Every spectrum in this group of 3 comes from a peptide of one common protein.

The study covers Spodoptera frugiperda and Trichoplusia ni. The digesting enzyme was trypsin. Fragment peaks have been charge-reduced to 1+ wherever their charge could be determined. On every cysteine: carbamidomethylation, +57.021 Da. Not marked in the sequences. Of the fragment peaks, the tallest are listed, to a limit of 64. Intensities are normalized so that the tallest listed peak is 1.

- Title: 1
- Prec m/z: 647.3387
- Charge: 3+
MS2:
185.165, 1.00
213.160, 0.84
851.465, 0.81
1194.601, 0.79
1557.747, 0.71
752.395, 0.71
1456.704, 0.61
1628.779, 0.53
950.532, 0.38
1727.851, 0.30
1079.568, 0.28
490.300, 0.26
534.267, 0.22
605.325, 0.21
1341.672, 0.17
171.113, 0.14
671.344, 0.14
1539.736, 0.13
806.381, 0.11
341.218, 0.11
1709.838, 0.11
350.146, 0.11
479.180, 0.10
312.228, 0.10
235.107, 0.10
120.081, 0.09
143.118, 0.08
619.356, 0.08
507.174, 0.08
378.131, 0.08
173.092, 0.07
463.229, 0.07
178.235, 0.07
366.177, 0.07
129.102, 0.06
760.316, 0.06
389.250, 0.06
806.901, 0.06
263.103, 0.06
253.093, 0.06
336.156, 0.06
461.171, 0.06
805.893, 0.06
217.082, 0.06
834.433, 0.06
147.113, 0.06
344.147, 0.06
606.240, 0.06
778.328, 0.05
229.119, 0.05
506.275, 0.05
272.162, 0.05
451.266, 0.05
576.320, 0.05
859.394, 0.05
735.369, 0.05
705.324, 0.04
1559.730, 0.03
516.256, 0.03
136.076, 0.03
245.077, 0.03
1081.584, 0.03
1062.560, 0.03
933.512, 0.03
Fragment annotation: 120.081: immonium F, 129.102: y1-H2O, 143.118: VA-CO internal, 147.113: y1, 171.113: VA internal, 173.092: AT internal, 185.165: a2, 213.160: b2, 217.082: TN(+0.98) internal, 229.119: EV internal, 235.107: N(+0.98)F-CO internal, 245.077: DE internal, 263.103: N(+0.98)F internal, 272.162: VAT internal, 312.228: b3, 344.147: DEV internal, 378.131: N(+0.98)FD internal, 389.250: y3, 479.180: TN(+0.98)FD internal, 490.300: y4, 507.174: N(+0.98)FDE internal, 605.325: y5, 671.344: y11 2+, 735.369: y6-NH3, 752.395: y6, 805.893: y14-H2O 2+, 806.381: y14-NH3 2+, 834.433: y7-NH3, 851.465: y7, 933.512: y8-NH3, 950.532: y8, 1079.568: y9, 1194.601: y10, 1341.672: y11, 1456.704: y12, 1539.736: y13-H2O, 1557.747: y13, 1628.779: y14, 1709.838: y15-H2O, 1727.851: y15
Candidate sequences:
1) VLVATN(+0.98)FDEVVFDTNKK: near certain, 98%

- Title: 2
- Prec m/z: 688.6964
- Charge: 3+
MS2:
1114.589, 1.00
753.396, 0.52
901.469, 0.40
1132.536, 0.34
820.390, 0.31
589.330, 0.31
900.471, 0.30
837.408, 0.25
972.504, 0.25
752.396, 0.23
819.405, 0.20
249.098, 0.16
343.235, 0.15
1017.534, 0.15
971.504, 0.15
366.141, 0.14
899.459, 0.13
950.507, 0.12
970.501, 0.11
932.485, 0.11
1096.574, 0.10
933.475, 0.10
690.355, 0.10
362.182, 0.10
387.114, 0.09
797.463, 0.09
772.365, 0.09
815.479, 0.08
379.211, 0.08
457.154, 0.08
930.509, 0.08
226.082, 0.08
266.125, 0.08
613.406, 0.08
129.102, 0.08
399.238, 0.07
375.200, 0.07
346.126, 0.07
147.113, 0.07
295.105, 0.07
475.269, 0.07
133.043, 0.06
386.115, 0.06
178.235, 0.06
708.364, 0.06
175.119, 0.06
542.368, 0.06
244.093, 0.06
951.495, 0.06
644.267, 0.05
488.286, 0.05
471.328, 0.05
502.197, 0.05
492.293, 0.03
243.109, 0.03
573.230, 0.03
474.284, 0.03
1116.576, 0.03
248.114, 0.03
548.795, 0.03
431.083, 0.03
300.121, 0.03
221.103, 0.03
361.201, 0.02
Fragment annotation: 129.102: y1-H2O, 147.113: y1, 248.114: b2-H2O, 249.098: b2-NH3, 266.125: b2, 300.121: PSD internal, 343.235: y3, 346.126: SEE internal, 361.201: b3-H2O, 362.182: b3-NH3, 379.211: b3, 471.328: y4, 474.284: b4-H2O, 475.269: b4-NH3, 492.293: b4, 502.197: PSDW(+15.99) internal, 542.368: y5, 548.795: y10-H2O 2+, 573.230: PSDW(+15.99)A internal, 613.406: y6, 644.267: PSDW(+15.99)AA internal, 690.355: b6-H2O, 708.364: b6, 815.479: y7, 819.405: b7-H2O, 820.390: b7-NH3, 837.408: b7, 930.509: y8, 932.485: b8-H2O, 933.475: b8-NH3, 950.507: b8, 1017.534: y9, 1096.574: y10-H2O, 1114.589: y10, 1116.576: b10-H2O
Candidate sequences:
1) QHLLSEELPSDW(+15.99)AAKPVK: very likely, 90%

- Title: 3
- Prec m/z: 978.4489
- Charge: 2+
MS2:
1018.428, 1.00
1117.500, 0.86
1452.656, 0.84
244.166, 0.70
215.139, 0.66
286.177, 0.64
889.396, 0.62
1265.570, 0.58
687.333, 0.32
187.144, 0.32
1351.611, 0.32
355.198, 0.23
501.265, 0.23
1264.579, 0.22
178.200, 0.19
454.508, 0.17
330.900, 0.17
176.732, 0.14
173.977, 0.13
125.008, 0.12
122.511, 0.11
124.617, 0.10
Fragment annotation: 187.144: a2, 215.139: b2, 244.166: y2, 286.177: b3, 355.198: y3-H2O, 501.265: y5, 687.333: y7, 889.396: y9, 1018.428: y10, 1117.500: y11, 1264.579: y12, 1351.611: y13, 1452.656: y14
Candidate sequences:
1) TLAAM(+15.99)TSFVESDGEGAEPK: near certain, 99%

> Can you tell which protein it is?
Protein disulfide-isomerase (LOC113501048, A0A7E5WAY7, Trichoplusia ni).

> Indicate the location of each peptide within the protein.
QHLLSEELPSDWAAKPVK (351-368), VLVATNFDEVVFDTNKK (369-385), TLAAMTSFVESDGEGAEPK (458-476).

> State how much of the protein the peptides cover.
Together they cover 54 out of 494 residues (11%).